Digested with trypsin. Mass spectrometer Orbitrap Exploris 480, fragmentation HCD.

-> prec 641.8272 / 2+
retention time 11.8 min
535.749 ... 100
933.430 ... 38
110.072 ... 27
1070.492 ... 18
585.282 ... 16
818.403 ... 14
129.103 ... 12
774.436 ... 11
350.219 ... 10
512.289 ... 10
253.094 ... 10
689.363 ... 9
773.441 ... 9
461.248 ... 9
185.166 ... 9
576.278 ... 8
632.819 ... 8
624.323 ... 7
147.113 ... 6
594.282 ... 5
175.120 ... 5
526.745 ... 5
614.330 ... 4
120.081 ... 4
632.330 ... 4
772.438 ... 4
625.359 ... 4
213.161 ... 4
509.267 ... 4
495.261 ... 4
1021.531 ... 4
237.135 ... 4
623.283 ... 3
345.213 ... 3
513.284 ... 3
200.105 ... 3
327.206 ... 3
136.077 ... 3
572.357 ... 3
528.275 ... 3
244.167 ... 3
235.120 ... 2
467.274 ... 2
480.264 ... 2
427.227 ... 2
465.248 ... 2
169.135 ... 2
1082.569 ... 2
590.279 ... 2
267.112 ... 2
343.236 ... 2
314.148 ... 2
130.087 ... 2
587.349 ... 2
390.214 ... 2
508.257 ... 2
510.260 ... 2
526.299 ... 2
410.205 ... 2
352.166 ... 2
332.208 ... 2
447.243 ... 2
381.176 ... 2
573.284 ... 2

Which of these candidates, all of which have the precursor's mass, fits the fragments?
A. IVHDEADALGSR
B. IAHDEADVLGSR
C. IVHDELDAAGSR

Choose C, IVHDELDAAGSR. Matching b and y ions: 11 for A, 2 for B and 13 for C.

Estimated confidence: firm
What each peak is: 110.072 -> immonium H, 175.120 -> y(1), 185.166 -> a(2), 200.105 -> int(AAG), 213.161 -> b(2), 237.135 -> int(VH), 253.094 -> int(HD), 332.208 -> b(3)-H2O, 350.219 -> b(3), 390.214 -> y(4), 447.243 -> b(4)-H2O, 461.248 -> y(5), 465.248 -> b(4), 526.745 -> y(10)-H2O²⁺, 535.749 -> y(10)²⁺, 576.278 -> y(6), 585.282 -> y(11)²⁺, 632.819 -> prec-H2O²⁺, 689.363 -> y(7), 818.403 -> y(8), 933.430 -> y(9), 1070.492 -> y(10)